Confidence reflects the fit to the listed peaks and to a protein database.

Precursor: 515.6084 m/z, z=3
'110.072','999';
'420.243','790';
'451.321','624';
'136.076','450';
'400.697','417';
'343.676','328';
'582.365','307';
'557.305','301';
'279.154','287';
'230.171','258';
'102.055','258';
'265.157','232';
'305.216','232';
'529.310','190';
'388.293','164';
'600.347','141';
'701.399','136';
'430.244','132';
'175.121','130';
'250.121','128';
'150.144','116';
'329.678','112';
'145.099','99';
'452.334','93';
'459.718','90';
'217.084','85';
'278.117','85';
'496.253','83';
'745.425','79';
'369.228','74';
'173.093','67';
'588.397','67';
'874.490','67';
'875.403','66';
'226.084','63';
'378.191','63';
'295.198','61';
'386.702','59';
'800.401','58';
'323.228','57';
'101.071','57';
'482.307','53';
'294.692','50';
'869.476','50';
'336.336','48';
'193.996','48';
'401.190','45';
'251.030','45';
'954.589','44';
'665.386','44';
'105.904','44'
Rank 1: [TMTpro]-DHENYMK[TMTpro] - 99%
Formula: C55[13C]14H107N13[15N]4O20S
Intensity explained: 64%
Backbone bonds with an ion: 6 of 6
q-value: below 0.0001
Protein's organism: Mus musculus
Neutral mass: 1543.803 Da
Fragment annotation: 102.055 [imm E] | 110.072 [imm H] | 136.076 [imm Y] | 250.121 [NY-CO internal] | 278.117 [NY internal] | 279.154 [b2++] | 305.216 [tag ion] | 343.676 [b3++] | 400.697 [b4++] | 420.243 [b1] | 451.321 [y1] | 529.310 [a2] | 557.305 [b2] | 582.365 [y2] | 745.425 [y3]

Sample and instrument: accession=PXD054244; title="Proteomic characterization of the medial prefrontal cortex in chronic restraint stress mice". The material is from Mus musculus. Sample details: material: medial prefrontal cortex. Proteins were proteolysed with trypsin. The peptides were measured on Orbitrap Fusion Lumos.